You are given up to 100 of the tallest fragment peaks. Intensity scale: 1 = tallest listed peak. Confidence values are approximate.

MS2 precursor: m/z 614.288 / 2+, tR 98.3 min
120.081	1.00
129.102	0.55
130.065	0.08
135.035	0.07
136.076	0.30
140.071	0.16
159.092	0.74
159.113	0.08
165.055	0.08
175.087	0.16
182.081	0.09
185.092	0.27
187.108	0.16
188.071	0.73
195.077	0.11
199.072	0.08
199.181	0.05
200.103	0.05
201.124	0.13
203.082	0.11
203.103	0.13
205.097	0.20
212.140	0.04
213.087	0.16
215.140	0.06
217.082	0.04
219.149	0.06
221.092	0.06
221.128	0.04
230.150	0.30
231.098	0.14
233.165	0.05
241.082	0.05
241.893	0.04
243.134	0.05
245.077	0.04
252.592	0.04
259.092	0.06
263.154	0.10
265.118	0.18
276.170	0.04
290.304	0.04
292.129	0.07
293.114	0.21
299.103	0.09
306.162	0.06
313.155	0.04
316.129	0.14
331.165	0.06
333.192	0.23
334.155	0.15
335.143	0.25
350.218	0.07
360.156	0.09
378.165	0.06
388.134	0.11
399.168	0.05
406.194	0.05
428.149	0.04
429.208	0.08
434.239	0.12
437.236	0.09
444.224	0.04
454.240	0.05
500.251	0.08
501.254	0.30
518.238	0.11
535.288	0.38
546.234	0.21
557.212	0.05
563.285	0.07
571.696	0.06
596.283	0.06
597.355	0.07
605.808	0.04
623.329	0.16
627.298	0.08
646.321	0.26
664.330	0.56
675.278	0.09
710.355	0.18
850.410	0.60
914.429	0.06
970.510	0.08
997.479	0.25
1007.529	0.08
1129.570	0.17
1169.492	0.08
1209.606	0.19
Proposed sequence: ETFWETTKW - 99%
Modifications: none; Chemical formula: C59H78N12O17; Explained intensity: 39%; Bond coverage: 7 of 8; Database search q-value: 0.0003; Taxon: Homo sapiens; Precursor neutral mass: 1226.561 Da
Annotation: y1 at 205.097, y2 at 333.192, y3 at 434.239, y4 at 535.288, y5 at 664.330, y6 at 850.410, y7 at 997.479, b2 at 231.098, b3 at 378.165, y5-H2O at 646.321, b2-H2O at 213.087, b3-H2O at 360.156, b4-H2O at 546.234, b5-H2O at 675.278, a2 at 203.103, immonium F at 120.081, immonium W at 159.092

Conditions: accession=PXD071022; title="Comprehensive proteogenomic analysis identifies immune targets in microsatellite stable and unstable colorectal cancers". Biological source: Homo sapiens. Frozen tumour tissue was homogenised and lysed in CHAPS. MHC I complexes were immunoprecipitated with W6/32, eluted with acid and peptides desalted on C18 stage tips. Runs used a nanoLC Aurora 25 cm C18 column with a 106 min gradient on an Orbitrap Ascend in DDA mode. Recorded for this sample: material: primary tumor tissue (large intestine); clinical group: colorectal adenocarcinoma; extract: HLA class I peptides (W6/32 immunoprecipitation). The workflow contained no protease digestion step. Data were collected on Orbitrap Ascend.